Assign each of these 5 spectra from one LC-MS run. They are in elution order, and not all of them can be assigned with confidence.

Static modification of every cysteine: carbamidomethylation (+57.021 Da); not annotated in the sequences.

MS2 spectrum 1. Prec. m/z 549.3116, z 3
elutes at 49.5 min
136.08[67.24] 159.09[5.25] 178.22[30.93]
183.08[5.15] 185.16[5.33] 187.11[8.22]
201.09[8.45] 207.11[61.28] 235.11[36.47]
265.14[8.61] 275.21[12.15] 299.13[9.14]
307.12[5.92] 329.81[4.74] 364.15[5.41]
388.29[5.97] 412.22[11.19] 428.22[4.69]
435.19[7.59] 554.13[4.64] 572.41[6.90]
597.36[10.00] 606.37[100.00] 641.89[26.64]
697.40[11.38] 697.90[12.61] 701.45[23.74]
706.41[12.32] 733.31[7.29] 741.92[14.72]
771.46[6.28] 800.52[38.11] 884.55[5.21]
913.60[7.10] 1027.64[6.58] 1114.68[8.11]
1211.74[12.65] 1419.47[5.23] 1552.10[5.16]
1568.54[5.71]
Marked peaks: 136.08 -> imm. Y; 183.08 -> int AE-H2O; 201.09 -> int AE; 207.11 -> a2; 235.11 -> b2; 299.13 -> int PSN; 364.15 -> b3; 388.29 -> y3; 412.22 -> int PSNI; 435.19 -> b4; 572.41 -> y5; 597.36 -> y11-H2O++; 606.37 -> y11++; 641.89 -> y12++; 697.40 -> y13-H2O++; 697.90 -> y13-NH3++; 701.45 -> y6; 706.41 -> y13++; 733.31 -> b7; 741.92 -> y14++; 800.52 -> y7; 913.60 -> y8; 1027.64 -> y9; 1114.68 -> y10; 1211.74 -> y11
Top hit: YAEAPSNIVEALVK(+14.02)K
Chance of being right: 0.30
Other possibilities: YAEAPSNIVE(+14.02)ALVKK (confidence 0.10); another sequence or form (confidence 0.60)

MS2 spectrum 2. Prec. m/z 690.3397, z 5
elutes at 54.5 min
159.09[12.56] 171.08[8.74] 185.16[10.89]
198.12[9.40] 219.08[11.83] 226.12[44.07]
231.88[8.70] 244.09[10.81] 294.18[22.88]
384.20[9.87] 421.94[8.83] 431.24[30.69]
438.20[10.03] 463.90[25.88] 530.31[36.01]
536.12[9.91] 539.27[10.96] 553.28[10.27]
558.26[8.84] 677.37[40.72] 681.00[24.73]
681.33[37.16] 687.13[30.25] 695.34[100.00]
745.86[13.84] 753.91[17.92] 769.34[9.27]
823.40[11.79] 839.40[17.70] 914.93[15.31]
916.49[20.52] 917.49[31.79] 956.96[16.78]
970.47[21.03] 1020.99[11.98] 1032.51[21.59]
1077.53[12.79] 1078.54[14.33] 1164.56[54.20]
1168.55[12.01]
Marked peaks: 159.09 -> imm. W; 198.12 -> int PQ-CO; 226.12 -> int PQ; 294.18 -> y2; 384.20 -> int FVH; 431.24 -> y3; 463.90 -> y12+++; 530.31 -> y4; 539.27 -> y9++; 677.37 -> y5; 695.34 -> y12++; 745.86 -> y13++; 970.47 -> b17-NH3++; 1020.99 -> b18-NH3++; 1077.53 -> y9; 1078.54 -> y19++; 1164.56 -> y10
Top hit: QSGVVKWFN(+0.98)DEKGYGFITPQSGDDLFVHFK at M+1
Chance of being right: 0.70
Other possibilities: Q(+0.98)SGVVKWFNDEKGYGFITPQSGDDLFVHFK at M+1 (confidence 0.10); QSGVVKWFNDEKGYGFITPQSGDDLFVHFK at M+2 (confidence 0.05)

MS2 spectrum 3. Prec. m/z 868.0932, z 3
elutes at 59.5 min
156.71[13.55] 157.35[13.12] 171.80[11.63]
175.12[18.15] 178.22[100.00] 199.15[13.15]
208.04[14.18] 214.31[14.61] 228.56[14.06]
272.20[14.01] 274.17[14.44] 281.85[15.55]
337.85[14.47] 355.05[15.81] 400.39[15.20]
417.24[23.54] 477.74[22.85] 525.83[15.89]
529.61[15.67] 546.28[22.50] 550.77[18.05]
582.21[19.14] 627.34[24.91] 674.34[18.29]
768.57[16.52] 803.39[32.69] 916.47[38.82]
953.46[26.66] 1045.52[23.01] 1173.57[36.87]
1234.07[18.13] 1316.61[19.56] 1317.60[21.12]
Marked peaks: 175.12 -> y1; 417.24 -> y3; 546.28 -> y4; 550.77 -> b9++; 627.34 -> b5; 674.34 -> y5; 916.47 -> y7; 953.46 -> b8; 1045.52 -> y8; 1173.57 -> y9; 1316.61 -> b11; 1317.60 -> b11 M+1
Top hit: LRVEEPDNFTDIQEVE(+14.02)QEIER
Chance of being right: 0.40
Other possibilities: LRVEEPDNFTDIQE(+14.02)VEQEIER (confidence 0.30); another sequence or form (confidence 0.30)

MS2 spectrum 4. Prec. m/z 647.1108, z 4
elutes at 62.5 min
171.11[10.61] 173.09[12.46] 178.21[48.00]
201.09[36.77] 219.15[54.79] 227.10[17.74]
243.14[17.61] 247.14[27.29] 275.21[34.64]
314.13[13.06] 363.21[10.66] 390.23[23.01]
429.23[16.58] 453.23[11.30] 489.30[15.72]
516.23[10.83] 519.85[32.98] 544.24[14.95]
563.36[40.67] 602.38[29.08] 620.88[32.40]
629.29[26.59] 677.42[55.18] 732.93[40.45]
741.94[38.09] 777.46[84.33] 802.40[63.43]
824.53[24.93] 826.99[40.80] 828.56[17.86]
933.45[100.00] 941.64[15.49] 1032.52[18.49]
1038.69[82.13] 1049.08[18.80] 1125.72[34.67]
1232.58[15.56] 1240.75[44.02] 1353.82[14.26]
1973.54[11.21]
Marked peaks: 171.11 -> int VA; 173.09 -> int AE-CO; 201.09 -> int AE; 219.15 -> a2; 243.14 -> int NK; 247.14 -> b2; 275.21 -> y2; 314.13 -> int PDT; 390.23 -> y3; 489.30 -> y4; 544.24 -> int PDTMV; 602.38 -> y5; 620.88 -> y11++; 677.42 -> y12++; 732.93 -> y13-H2O++; 741.94 -> y13++; 777.46 -> y14++; 802.40 -> b7; 826.99 -> y15++; 828.56 -> y7; 933.45 -> b8; 941.64 -> y8; 1032.52 -> b9; 1232.58 -> b11; 1240.75 -> y11; 1353.82 -> y12
Top hit: FVNKPDTMVAELEGP(+15.99)LLLLVDKK
Chance of being right: 0.99
Modifications: oxidation on P15 | Explained intensity: 69% | Backbone bonds with an ion: 13 of 22 | Termini: one end was not made by the enzyme

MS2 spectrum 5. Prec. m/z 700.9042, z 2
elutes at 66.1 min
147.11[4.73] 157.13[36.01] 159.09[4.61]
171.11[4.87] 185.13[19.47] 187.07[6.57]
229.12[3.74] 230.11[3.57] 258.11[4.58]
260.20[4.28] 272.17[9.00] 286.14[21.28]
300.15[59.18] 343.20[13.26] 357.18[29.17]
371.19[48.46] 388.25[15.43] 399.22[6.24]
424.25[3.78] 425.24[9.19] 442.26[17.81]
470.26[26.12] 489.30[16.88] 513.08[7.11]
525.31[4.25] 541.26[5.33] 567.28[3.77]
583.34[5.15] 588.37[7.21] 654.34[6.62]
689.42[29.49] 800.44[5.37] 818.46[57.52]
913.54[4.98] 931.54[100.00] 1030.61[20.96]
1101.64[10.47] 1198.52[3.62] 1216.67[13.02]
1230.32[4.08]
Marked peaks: -
Top hit: not identified

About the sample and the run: Proteolysis was carried out with trypsin. Acquisition details: instrument Orbitrap Fusion Lumos, fragmentation HCD.